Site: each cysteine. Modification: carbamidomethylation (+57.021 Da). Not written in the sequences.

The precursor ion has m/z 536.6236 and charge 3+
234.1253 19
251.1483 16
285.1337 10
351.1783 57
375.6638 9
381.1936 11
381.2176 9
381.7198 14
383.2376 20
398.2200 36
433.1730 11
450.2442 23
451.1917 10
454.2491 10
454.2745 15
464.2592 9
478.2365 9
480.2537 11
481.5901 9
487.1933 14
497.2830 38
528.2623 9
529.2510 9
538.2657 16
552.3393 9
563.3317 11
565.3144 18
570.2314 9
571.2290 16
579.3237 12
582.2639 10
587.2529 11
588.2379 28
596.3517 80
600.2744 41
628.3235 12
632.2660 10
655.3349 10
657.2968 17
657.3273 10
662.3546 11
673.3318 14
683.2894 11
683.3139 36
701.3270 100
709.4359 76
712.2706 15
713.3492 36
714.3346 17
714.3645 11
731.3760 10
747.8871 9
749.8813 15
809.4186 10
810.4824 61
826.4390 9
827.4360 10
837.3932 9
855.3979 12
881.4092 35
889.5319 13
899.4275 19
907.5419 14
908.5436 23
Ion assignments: y3 +HVK (383.2376), y4 +N (497.2830), y5 +V (596.3517), y6 +I (709.4359), y7 +T (810.4824), y8 +P (907.5419), y8++ (454.2745), y13++ (747.8871), b2 +IH (251.1483), b3 +F (398.2200), b5 +SD (600.2744), b6 +T (701.3270), b8 +PT (899.4275), b13++ (731.3760), y4-NH3 (480.2537), y5-NH3 (579.3237), y8-H2O (889.5319), b4-H2O++ (234.1253), b5-H2O (582.2639), b6-H2O (683.3139), b8-H2O (881.4092), b12-NH3++ (673.3318), internal-HF (285.1337), internal-VNH (351.1783), internal-VNHV (450.2442), internal-IVNH (464.2592), internal-HFSD (487.1933)
Potential peptides:
- IHFSDTPTIVNHVK (confidence 99%)
Mods: none
Elemental formula: C73H114N20O21
Explained intensity: 63%
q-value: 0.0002
Precursor neutral mass: 1606.849 Da
Residues the ladder does not order: S4-D5, H12-V13

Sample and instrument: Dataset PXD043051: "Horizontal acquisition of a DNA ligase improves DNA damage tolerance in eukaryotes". Material from Adineta vaga was analysed. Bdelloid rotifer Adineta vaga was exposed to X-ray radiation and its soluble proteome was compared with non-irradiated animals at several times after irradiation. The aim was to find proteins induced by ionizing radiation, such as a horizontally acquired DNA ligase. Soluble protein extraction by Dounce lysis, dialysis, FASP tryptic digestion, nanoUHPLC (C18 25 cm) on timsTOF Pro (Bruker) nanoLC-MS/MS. Sample details: material: whole animal soluble protein extract. Proteins were subjected to digestion with trypsin. Data were collected on timsTOF Pro.